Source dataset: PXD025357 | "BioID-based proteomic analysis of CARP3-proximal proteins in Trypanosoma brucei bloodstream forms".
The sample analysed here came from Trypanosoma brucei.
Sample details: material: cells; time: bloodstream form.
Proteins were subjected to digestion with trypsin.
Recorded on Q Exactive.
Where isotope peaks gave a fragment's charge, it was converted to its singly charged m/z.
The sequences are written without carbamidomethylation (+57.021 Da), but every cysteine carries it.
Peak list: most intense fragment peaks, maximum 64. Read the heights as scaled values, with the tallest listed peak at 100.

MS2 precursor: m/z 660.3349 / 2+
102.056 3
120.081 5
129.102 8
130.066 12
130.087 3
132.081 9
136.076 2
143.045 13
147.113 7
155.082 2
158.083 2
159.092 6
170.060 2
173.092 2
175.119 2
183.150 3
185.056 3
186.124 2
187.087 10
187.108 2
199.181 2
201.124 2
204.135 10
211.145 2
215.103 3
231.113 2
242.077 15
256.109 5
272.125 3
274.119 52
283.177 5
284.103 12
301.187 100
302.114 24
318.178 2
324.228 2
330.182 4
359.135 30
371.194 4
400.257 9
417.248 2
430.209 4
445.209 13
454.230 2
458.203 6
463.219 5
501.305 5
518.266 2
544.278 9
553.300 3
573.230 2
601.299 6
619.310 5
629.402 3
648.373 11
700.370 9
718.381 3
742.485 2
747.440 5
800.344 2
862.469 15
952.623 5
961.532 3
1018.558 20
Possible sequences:
1. DWGVDVFTVPGK: 99%
PTMs: none; Monoisotopic mass: 1318.6558 Da; Share of listed intensity explained: 69%; Cleavages seen: 10 of 11; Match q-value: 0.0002; Species: Escherichia coli; Precursor neutral mass: 1318.655 Da; Order taken from the database: D1-W2
Ions assigned:
147.113 y1
204.135 y2
301.187 y3
400.257 y4
501.305 y5
648.373 y6
747.440 y7
862.469 y8
961.532 y9
1018.558 y10
302.114 b2
359.135 b3
458.203 b4
573.230 b5
129.102 y1-H2O
130.087 y1-NH3
186.124 y2-H2O
187.108 y2-NH3
283.177 y3-H2O
284.103 b2-H2O
274.119 a2
430.209 a4
155.082 internal PG
201.124 internal TV
215.103 internal VD
272.125 internal GVD
371.194 internal GVDV
463.219 internal DVFT
120.081 imm F
159.092 imm W